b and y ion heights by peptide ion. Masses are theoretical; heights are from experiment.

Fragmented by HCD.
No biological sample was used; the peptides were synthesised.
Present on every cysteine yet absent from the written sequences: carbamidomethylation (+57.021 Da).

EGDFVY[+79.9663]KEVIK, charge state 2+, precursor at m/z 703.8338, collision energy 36
• 147.113 : 1000 y1
• 859.432 : 970 y6
• 260.197 : 500 y2
• 958.501 : 450 y7
• 302.098 : 440 b3
• 553.288 : 380 y8 2+
• 488.308 : 230 y4
• 616.403 : 220 y5
• 479.754 : 190 y7 2+
• 359.265 : 170 y3
• 1048.402 : 130 b8
• 449.167 : 120 b4
• 639.312 : 110 y10 2+
• 1105.569 : 110 y8
• 430.220 : 80 y6 2+
• 610.802 : 70 y9 2+
• 1147.471 : 70 b9
• 548.235 : 60 b5
• 919.360 : 60 b7
• 187.071 : 50 b2
• 791.265 : 20 b6
• 1220.596 : 20 y9
• 524.705 : 10 b8 2+

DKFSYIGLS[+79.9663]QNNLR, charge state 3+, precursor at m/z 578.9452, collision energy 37
• 516.289 : 1000 y4
• 175.119 : 540 y1
• 641.293 : 540 b5
• 402.246 : 400 y3
• 244.129 : 380 b2
• 391.198 : 330 b3
• 644.347 : 310 y5
• 288.203 : 260 y2
• 478.230 : 230 b4
• 754.377 : 100 b6
• 981.451 : 40 y8
• 629.303 : 20 y10 2+

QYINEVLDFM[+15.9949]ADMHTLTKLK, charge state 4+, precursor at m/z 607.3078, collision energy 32
• 783.886 : 1000 y13 2+
• 726.373 : 929 y12 2+
• 648.299 : 881 b5
• 147.113 : 738 y1
• 840.428 : 714 y14 2+
• 652.839 : 548 y11 2+
• 747.367 : 548 b6
• 579.321 : 524 y10 2+
• 260.197 : 381 y2
• 1157.635 : 333 y10
• 405.213 : 286 b3
• 292.129 : 262 b2
• 519.256 : 262 b4
• 388.292 : 214 y3
• 486.289 : 214 y8 2+
• 1086.598 : 214 y9
• 703.471 : 167 y6
• 975.478 : 143 b8
• 489.340 : 119 y4
• 602.424 : 119 y5
• 484.584 : 95 y12 3+
• 889.963 : 95 y15 2+

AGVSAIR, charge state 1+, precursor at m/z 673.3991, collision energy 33
• 175.119 : 1000 y1
• 386.203 : 560 b5
• 315.166 : 160 b4
• 499.287 : 120 b6
• 288.203 : 90 y2
• 228.134 : 70 b3
• 545.341 : 70 y5
• 359.240 : 60 y3
• 446.272 : 40 y4

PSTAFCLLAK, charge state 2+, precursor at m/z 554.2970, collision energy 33
• 1010.534 : 1000 y9
• 923.502 : 660 y8
• 751.417 : 520 y6
• 822.454 : 520 y7
• 185.092 : 400 b2
• 218.150 : 280 y2
• 604.349 : 280 y5
• 147.113 : 210 y1
• 331.234 : 180 y3
• 444.318 : 140 y4
• 777.360 : 140 b7
• 286.140 : 110 b3
• 357.177 : 90 b4
• 664.276 : 80 b6
• 890.444 : 70 b8
• 504.245 : 60 b5
• 376.212 : 30 y6 2+
• 411.731 : 30 y7 2+
• 961.481 : 30 b9

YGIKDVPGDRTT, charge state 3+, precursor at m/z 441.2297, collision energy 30
• 323.661 : 1000 y6 2+
• 549.263 : 950 y5
• 646.315 : 820 y6
• 676.366 : 250 b6
• 577.298 : 240 b5
• 492.241 : 120 y4
• 377.214 : 100 y3
• 494.757 : 90 y9 2+
• 579.809 : 80 y11 2+
• 860.411 : 80 y8
• 221.092 : 70 b2
• 289.153 : 50 b5 2+
• 745.384 : 50 y7
• 462.271 : 30 b4
• 551.288 : 30 b10 2+
• 120.066 : 20 y1
• 334.176 : 20 b3
• 275.135 : 10 y5 2+

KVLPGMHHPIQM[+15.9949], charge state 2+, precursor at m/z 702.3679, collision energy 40
• 532.244 : 1000 y9 2+
• 166.053 : 439 y1
• 504.249 : 424 y4
• 341.255 : 318 b3
• 294.112 : 288 y2
• 228.171 : 167 b2
• 1063.481 : 167 y9
• 641.308 : 121 y5
• 900.487 : 121 b8
• 763.428 : 91 b7
• 407.196 : 76 y3
• 450.747 : 45 b8 2+
• 966.428 : 45 y8
• 626.369 : 30 b6
• 778.366 : 30 y6
• 1110.624 : 30 b10

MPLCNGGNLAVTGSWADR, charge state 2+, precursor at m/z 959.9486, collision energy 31
• 792.363 : 1000 y7
• 962.469 : 800 y9
• 891.432 : 690 y8
• 1303.639 : 620 y13
• 894.428 : 540 y17 2+
• 342.185 : 510 b3
• 1417.682 : 490 y14
• 1577.713 : 460 y15
• 175.119 : 420 y1
• 691.316 : 360 y6
• 1246.617 : 250 y12
• 1075.553 : 220 y10
• 1690.797 : 200 y16
• 229.101 : 190 b2
• 502.215 : 110 b4
• 547.262 : 110 y4
• 1189.596 : 90 y11
• 361.183 : 80 y3
• 290.146 : 60 y2

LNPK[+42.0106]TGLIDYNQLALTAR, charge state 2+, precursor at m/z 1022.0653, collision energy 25
• 908.502 : 1000 y16 2+
• 1164.601 : 150 y10
• 1277.685 : 110 y11
• 1447.790 : 100 y13
• 1548.838 : 80 y14
• 766.446 : 70 b7
• 899.491 : 70 b16 2+
• 347.204 : 60 y3
• 879.530 : 50 b8
• 1049.574 : 50 y9
• 460.288 : 40 y4
• 495.293 : 40 b4
• 531.325 : 40 y5
• 596.340 : 40 b5
• 886.510 : 40 y8
• 228.134 : 30 b2
• 175.119 : 20 y1
• 246.156 : 20 y2
• 644.409 : 20 y6
• 653.362 : 20 b6
• 772.468 : 20 y7
• 965.523 : 20 y17 2+
• 1390.769 : 20 y12
• 579.314 : 10 b10 2+

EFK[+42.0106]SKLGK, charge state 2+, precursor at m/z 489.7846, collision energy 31
• 532.345 : 1000 y5
• 702.451 : 580 y6
• 204.134 : 490 y2
• 317.218 : 370 y3
• 351.729 : 350 y6 2+
• 425.263 : 290 y7 2+
• 147.113 : 230 y1
• 445.313 : 180 y4
• 447.224 : 110 b3
• 832.456 : 100 b7
• 277.118 : 40 b2
• 775.435 : 40 b6
• 849.519 : 40 y7
• 662.351 : 10 b5

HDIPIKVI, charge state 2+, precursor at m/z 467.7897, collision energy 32
• 366.177 : 1000 b3
• 576.314 : 880 b5
• 253.093 : 710 b2
• 402.242 : 540 b7 2+
• 231.170 : 300 y2
• 463.230 : 300 b4
• 704.409 : 210 b6
• 132.102 : 120 y1
• 359.265 : 120 y3
• 569.402 : 90 y5
• 682.486 : 30 y6
• 797.513 : 30 y7
• 352.708 : 20 b6 2+

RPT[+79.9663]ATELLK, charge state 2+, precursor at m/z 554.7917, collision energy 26
• 254.161 : 1000 b2
• 147.113 : 540 y1
• 849.387 : 540 b7
• 674.408 : 520 y6
• 962.471 : 430 b8
• 736.303 : 320 b6
• 855.422 : 320 y7
• 260.197 : 270 y2
• 373.281 : 170 y3
• 435.175 : 80 b3
• 603.371 : 60 y5
• 425.197 : 50 b7 2+
• 952.475 : 40 y8
• 502.324 : 30 y4
• 368.655 : 20 b6 2+

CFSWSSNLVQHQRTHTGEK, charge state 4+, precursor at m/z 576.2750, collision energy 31
• 861.438 : 1000 y15 2+
• 660.842 : 720 y11 2+
• 611.308 : 430 y10 2+
• 817.922 : 360 y14 2+
• 774.406 : 330 y13 2+
• 717.384 : 280 y12 2+
• 308.106 : 200 b2
• 395.138 : 190 b3
• 574.627 : 190 y15 3+
• 547.279 : 170 y9 2+
• 665.665 : 130 y17 3+
• 434.225 : 110 y4
• 147.113 : 100 y1
• 636.654 : 90 y16 3+
• 1093.550 : 70 y9
• 333.177 : 60 y3
• 516.606 : 60 y13 3+
• 545.617 : 60 y14 3+
• 954.477 : 60 y16 2+
• 478.749 : 50 y8 2+
• 440.897 : 30 y11 3+
• 828.432 : 30 y7
• 956.491 : 30 y8
• 997.993 : 30 y17 2+
• 1221.608 : 30 y10
• 276.155 : 20 y2
• 414.720 : 20 y7 2+
• 478.592 : 20 y12 3+
• 672.331 : 20 y6